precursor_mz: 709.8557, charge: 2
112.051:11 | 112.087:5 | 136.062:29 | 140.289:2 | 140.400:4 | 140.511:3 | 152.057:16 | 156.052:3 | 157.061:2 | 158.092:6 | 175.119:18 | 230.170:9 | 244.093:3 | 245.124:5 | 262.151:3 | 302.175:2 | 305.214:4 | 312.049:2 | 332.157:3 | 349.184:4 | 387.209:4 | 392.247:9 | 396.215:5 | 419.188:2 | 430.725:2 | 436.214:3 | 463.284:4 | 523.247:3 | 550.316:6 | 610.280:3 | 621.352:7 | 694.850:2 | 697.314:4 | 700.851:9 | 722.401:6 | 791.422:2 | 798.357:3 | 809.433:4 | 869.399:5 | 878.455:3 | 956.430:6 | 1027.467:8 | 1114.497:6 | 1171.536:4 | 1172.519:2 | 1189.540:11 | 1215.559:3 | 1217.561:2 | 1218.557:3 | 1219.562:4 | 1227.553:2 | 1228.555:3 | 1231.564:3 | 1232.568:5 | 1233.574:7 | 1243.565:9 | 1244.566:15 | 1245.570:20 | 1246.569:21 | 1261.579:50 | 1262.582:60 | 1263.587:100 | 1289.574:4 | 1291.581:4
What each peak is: 175.119 -> y1; 262.151 -> y2; 349.184 -> y3; 436.214 -> y4; 523.247 -> y5; 610.280 -> y6; 697.314 -> y7; 798.357 -> y8; 869.399 -> y9; 956.430 -> y10; 1027.467 -> y11; 392.247 -> b1; 463.284 -> b2; 550.316 -> b3; 621.352 -> b4; 722.401 -> b5; 809.433 -> b6; 158.092 -> y1-NH3; 245.124 -> y2-NH3; 332.157 -> y3-NH3; 419.188 -> y4-NH3; 791.422 -> b6-H2O; 878.455 -> b7-H2O; 700.851 -> precursor-H2O^2; 112.087 -> R-NH3 immonium; 305.214 -> tag ion
Candidate sequences:
* [+304.2071]-SASATSSSSSSR (prob. 99%)
Modifications: a TMTpro tag on the N-terminus | Error: -0.1 ppm | Matched intensity: 24% | Cleavages seen: 11 of 11 | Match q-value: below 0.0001 | Measured neutral mass: 1417.697 Da | Stretches of unproven order: none

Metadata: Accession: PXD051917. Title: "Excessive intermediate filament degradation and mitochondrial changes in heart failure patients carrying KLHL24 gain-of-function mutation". Biological source: Homo sapiens. The enzyme used for digestion was trypsin. MS/MS on Orbitrap Exploris 480, fragmentation by HCD.